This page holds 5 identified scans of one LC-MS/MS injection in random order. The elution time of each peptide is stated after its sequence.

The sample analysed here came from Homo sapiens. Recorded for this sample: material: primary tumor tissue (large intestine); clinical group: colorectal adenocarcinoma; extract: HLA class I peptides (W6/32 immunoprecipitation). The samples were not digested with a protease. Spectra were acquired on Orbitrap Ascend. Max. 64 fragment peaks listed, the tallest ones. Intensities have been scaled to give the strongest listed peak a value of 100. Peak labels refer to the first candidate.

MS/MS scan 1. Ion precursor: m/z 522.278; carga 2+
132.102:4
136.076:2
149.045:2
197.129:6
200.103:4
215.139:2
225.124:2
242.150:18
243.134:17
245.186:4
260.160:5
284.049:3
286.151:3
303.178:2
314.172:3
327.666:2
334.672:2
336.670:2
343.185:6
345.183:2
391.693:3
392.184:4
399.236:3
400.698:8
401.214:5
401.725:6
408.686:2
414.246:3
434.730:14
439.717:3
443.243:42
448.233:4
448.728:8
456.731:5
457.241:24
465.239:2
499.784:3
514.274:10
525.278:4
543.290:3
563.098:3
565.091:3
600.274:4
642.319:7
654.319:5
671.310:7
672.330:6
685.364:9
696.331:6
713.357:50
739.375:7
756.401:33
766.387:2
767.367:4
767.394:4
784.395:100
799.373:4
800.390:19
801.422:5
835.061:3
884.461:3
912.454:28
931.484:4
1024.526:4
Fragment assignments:
y1 132.102
y2 260.160
y7 801.422
y7^2 401.214
b2 243.134
b3 399.236
b5 642.319
b6 713.357
b7 784.395
b8 912.454
b8^2 456.731
y2-H2O 242.150
y3-NH3 314.172
b2-H2O 225.124
b6-NH3 696.331
b7-H2O 766.387
b7-NH3 767.367
a2 215.139
a6 685.364
a7 756.401
a8 884.461
int. AQ 200.103
int. ER 286.151
Interpretation: IERENAAQL
Estimated confidence: firm
Other candidates: -
Elution time: 34.3 minutes

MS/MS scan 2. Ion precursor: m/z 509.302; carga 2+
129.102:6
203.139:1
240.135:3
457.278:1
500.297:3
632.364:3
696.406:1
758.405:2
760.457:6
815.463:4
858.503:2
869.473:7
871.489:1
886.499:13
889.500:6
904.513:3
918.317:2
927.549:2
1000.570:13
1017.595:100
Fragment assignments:
y2 203.139
y6 632.364
y7 760.457
y8 889.500
b4 457.278
b7 815.463
b8 886.499
y8-H2O 871.489
b2-H2O 240.135
b6-H2O 696.406
b8-NH3 869.473
a8 858.503
p-H2O^2 500.297
p 1017.595
Interpretation: KEKAKETAL
Estimated confidence: firm
Other candidates: -
Elution time: 11.4 minutes

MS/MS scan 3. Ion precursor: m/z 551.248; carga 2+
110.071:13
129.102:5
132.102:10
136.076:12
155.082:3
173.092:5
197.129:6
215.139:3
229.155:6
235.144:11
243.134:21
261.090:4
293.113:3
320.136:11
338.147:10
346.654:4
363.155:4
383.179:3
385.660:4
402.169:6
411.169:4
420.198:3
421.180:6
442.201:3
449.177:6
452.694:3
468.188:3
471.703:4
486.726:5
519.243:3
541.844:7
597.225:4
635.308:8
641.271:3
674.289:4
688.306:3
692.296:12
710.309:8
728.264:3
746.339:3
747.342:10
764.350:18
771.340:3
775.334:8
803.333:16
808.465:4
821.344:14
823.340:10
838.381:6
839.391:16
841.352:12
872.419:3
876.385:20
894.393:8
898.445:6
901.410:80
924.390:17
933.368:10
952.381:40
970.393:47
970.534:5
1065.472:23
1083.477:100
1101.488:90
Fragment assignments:
y1 132.102
y5 635.308
y6 764.350
y7 901.410
y8^2 486.726
b3 338.147
b6 710.309
b7 841.352
b7^2 421.180
b8 970.393
y2-H2O 243.134
y6-H2O 746.339
y7-H2O^2 442.201
b3-H2O 320.136
b4-H2O 449.177
b6-H2O 692.296
b6-H2O^2 346.654
b7-H2O 823.340
b8-H2O 952.381
a2 173.092
p 1101.488
int. ME 261.090
immonium H 110.071
Interpretation: EAHEKDMEL
Estimated confidence: firm
Other candidates: -
Elution time: 33.4 minutes

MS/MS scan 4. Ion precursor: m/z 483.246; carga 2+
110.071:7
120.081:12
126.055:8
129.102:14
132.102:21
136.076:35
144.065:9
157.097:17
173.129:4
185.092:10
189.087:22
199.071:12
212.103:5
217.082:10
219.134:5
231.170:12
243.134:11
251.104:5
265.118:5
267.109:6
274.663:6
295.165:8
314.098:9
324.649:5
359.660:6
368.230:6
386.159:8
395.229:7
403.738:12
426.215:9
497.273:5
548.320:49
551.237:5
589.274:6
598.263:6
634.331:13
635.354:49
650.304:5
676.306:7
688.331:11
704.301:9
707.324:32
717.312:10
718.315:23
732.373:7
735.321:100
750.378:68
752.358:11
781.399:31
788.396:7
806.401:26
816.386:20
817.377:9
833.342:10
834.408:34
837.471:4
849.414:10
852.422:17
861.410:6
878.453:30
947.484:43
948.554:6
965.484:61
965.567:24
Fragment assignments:
y1 132.102
y2 231.170
y3 368.230
y4 497.273
y5 634.331
y6 781.399
y7 878.453
b2 185.092
b5 598.263
b6 735.321
b6-H2O 717.312
b7-H2O 816.386
a2 157.097
a6 707.324
p 965.484
int. FHEH 551.237
immonium H 110.071
immonium F 120.081
Interpretation: SPFHEHVL
Estimated confidence: firm
Other candidates: -
Elution time: 49.7 minutes

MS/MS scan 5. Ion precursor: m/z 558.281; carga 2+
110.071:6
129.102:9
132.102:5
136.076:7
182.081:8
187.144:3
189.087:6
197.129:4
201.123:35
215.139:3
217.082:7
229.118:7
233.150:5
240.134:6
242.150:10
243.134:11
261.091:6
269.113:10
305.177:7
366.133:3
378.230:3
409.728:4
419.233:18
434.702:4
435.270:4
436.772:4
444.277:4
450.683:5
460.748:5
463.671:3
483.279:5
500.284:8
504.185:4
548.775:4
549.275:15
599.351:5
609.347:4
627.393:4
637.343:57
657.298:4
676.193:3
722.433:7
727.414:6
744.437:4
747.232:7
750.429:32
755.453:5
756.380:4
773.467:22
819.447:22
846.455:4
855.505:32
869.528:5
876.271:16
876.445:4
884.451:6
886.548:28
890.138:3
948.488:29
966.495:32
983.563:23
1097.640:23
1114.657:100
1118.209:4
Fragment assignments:
y3 366.133
b4 500.284
b5 637.343
b6 750.429
b7^2 419.233
b8 966.495
y2-H2O 261.091
b7-H2O 819.447
b8-H2O 948.488
a5 609.347
a6 722.433
p-H2O^2 549.275
immonium H 110.071
Interpretation: RELTHLSEM
Estimated confidence: firm
Other candidates: -
Elution time: 44.5 minutes